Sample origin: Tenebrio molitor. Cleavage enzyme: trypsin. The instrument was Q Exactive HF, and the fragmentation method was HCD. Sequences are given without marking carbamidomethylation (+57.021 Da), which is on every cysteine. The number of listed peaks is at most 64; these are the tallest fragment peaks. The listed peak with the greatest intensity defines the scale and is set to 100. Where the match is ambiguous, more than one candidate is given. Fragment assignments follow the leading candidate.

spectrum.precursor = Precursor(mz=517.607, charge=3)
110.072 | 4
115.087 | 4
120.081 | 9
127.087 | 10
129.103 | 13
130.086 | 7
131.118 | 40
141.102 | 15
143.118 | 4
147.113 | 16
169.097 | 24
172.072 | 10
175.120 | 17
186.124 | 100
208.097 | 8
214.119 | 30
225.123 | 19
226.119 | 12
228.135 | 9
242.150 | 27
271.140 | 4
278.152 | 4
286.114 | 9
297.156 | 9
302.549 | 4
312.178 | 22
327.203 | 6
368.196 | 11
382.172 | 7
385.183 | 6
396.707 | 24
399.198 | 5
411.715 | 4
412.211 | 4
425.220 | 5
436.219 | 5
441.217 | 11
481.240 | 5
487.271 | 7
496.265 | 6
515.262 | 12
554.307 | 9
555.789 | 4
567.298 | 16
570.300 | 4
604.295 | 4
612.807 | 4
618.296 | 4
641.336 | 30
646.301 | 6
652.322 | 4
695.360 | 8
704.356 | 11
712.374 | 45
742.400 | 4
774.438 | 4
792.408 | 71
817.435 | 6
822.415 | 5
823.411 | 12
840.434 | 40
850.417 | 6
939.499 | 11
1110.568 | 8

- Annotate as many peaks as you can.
  Imm-H = 110.072, internal NG = 172.072, y1 = 175.120, a2 = 186.124, b2 = 214.119, internal LN = 228.135, internal GNV = 271.140, internal NGN = 286.114, y2 = 312.178, b3 = 327.203, internal NGNV = 385.183, internal LNGN = 399.198, y7-H2O 2+ = 411.715, y7-NH3 2+ = 412.211, y3 = 441.217, b5-NH3 = 481.240, y4 = 554.307, y10 2+ = 555.789, y11-NH3 2+ = 604.295, y11 2+ = 612.807, y5 = 641.336, y6 = 712.374, b8-NH3 = 822.415, y7-NH3 = 823.411, y7 = 840.434, y8 = 939.499

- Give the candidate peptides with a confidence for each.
  NVLNGNVQASLEHR [confident]

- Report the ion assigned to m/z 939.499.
  At m/z 939.499 the ion is y8, which denotes the last 8 residues (VQASLEHR), charge 1+.